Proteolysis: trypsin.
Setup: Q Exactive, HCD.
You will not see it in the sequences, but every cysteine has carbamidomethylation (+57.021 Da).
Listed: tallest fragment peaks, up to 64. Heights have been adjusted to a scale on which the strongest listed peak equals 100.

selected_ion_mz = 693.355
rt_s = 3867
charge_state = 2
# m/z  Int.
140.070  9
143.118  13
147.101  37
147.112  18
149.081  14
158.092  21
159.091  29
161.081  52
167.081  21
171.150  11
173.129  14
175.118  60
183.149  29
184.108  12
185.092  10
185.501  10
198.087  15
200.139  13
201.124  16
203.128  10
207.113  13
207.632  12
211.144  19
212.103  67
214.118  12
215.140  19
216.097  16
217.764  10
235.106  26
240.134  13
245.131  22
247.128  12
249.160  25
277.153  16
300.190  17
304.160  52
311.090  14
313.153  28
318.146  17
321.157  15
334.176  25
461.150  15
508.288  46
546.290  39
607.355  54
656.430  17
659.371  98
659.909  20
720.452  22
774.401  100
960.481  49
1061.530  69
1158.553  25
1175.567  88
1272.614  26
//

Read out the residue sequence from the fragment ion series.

Taking the precursor at m/z 693.355 with its charge of 2+, we get a neutral mass of 1384.695 Da.

y series, C-terminal end first, starting from the mass of water plus a proton (19.018):
y1 175.118: +156.100 = R
y2 304.160: +129.042 = E
y4 546.290: +242.130 = a gap, perhaps E + L/I, or K + N
y5 659.371: +113.081 = L/I
y6 774.401: +115.030 = D
y7 960.481: +186.080 = W
y8 1061.530: +101.049 = T
y9 1175.567: +114.037 = N
y10 1272.614: +97.047 = P
What remains between the final y ion and the whole peptide (MH+)? 113.09 = L/I

Together the steps give LPNTWDL(242.130 Da)ER, with each open stretch written as its mass. L is written for L/I.

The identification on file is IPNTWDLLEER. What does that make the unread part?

The gap of 242.130 is LE, calculated 242.127.
Total: 1384.699 Da calculated, 1384.695 Da from the precursor.

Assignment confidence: almost certain
Ion assignments:
158.092: y1-NH3
159.091: imm. W
175.118: y1
183.149: a2
184.108: int. PN-CO
198.087: int. NT-H2O
211.144: b2
212.103: int. PN
216.097: int. NT
304.160: y2
313.153: int. PNT
546.290: y4
659.371: y5
774.401: y6
960.481: y7
1061.530: y8
1158.553: y9-NH3
1175.567: y9
1272.614: y10